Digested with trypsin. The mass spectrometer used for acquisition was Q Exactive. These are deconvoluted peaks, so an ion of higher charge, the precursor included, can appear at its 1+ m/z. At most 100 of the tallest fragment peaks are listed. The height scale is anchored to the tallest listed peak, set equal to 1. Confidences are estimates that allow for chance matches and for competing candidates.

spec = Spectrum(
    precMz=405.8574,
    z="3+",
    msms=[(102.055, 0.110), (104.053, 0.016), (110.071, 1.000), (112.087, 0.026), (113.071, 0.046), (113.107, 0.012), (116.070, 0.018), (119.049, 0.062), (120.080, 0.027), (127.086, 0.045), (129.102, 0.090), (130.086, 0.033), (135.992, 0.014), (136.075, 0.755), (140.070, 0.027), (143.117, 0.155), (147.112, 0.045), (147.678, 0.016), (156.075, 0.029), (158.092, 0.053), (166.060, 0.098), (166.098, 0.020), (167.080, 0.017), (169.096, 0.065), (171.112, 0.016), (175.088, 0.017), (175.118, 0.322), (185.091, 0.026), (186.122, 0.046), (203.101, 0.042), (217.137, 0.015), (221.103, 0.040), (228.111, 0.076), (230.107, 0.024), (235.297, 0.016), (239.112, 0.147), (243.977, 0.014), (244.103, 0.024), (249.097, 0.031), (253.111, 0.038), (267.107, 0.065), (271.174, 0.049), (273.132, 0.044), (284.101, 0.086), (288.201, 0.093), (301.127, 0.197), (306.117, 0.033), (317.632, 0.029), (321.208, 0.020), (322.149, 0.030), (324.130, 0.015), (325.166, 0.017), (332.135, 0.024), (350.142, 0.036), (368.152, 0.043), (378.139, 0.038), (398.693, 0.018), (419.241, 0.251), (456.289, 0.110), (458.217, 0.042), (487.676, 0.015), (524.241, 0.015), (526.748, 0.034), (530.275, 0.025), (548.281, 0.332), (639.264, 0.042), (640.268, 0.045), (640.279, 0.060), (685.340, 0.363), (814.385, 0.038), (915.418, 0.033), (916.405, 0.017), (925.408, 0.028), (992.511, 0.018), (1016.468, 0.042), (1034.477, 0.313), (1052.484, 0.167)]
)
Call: YHTEHEMLR (firm)
Elemental formula: C52H78N16O16S
Theoretical neutral mass: 1214.5502 Da
Matched intensity: 71%
Cleavages seen: 8 of 8
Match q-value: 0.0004
Fragment ions:
  102.06 imm. E
  104.05 imm. M
  110.07 imm. H
  112.09 imm. R-17
  136.08 imm. Y
  158.09 y1-17
  175.12 y1
  221.10 HT-18 internal
  239.11 HT internal
  249.10 EH-18 internal
  267.11 EH internal
  271.17 y2-17
  273.13 a2
  288.20 y2
  301.13 b2
  350.14 HTE-18 internal
  368.15 HTE internal
  398.69 y6-18^2
  419.24 y3
  458.22 y7^2
  526.75 y8^2
  530.28 y4-18
  548.28 y4
  685.34 y5
  814.39 y6
  1034.48 y8-18
  1052.48 y8